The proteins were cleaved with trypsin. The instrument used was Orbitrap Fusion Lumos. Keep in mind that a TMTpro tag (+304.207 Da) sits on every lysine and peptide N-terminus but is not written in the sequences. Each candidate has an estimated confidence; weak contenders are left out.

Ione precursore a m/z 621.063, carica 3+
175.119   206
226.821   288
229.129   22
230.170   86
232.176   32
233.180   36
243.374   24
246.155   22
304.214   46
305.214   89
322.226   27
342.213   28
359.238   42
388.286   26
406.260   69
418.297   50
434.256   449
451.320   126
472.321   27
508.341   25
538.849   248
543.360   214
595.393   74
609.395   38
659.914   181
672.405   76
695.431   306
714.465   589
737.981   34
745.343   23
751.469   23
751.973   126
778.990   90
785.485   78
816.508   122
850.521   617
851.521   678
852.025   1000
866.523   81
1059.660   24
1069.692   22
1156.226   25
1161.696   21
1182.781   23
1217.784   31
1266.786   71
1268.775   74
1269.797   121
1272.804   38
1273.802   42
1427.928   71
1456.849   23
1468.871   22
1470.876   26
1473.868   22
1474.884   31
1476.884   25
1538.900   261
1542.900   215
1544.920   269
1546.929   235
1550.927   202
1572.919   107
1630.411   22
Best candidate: EPLKLEAILAR
Conf.: near certain
Close rivals: nothing close
PTMs: only the fixed ones; Chemical formula: C73[13C]14H151N17[15N]4O22; Explained intensity: 36%; Cleavages seen: 9 of 10; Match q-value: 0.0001; Observed mass: 1860.167 Da
Peak identities:
175.119	y1
229.129	y2-NH3
246.155	y2
305.214	whole tag
342.213	y3-NH3
359.238	y3
406.260	a1
434.256	b1
472.321	y4
538.849	b4 2+
543.360	y5
595.393	b5 2+
609.395	y8 2+
659.914	b6 2+
672.405	y6
695.431	b7 2+
714.465	y10 2+
751.973	b8 2+
785.485	y7
1059.660	b4-NH3
1217.784	y8
1427.928	y10